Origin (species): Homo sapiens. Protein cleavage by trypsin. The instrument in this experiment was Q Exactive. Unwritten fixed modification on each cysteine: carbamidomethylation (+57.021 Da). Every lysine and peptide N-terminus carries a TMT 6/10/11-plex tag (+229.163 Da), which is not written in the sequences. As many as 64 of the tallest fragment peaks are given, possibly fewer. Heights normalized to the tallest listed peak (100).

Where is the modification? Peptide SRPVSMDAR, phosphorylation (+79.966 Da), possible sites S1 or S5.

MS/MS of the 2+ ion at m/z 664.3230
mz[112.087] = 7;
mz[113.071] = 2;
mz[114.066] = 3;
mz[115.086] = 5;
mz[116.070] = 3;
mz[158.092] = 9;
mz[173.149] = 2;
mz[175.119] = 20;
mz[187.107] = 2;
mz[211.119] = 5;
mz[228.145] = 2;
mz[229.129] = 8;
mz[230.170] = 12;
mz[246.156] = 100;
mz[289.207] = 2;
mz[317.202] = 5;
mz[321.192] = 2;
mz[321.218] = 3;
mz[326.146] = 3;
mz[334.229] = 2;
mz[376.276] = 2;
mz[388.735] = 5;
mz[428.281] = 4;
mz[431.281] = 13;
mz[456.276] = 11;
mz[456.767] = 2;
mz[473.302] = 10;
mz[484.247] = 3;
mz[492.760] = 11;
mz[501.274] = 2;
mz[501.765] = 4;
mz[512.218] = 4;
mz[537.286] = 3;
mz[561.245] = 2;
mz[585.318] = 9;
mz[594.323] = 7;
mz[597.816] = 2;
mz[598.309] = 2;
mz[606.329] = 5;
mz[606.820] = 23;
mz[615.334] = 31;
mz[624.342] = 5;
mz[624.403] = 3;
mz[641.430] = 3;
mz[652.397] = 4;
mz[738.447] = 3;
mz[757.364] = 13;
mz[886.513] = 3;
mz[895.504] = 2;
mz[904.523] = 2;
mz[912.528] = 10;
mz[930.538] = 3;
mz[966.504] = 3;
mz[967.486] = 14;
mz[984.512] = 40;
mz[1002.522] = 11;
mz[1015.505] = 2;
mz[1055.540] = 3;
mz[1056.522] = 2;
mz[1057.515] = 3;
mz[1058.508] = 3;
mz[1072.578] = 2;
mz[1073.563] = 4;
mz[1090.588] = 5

Site = S5; peptide = SRPVS[+79.9663]MDAR. Localization to S5 is in line with b1 at 317.202 and b2 at 473.302; localization to S1 is not.

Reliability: almost certain
Explained peaks: {"y2": 246.16, "b7-H3PO4": 984.51, "precursor-H3PO4++": 615.33, "y1": 175.12, "y7-H3PO4": 757.36, "whole tag": 230.17, "b7-H3PO4++": 492.76, "b2-NH3": 456.28, "b2": 473.30, "y1-NH3": 158.09, "y2-NH3": 229.13, "imm(R-NH3)": 112.09, "b1": 317.20, "b4-NH3": 652.40, "b8-H3PO4": 1055.54, "b5-H3PO4": 738.45, "y5-H3PO4": 561.25, "y2-H2O": 228.15, "a1": 289.21}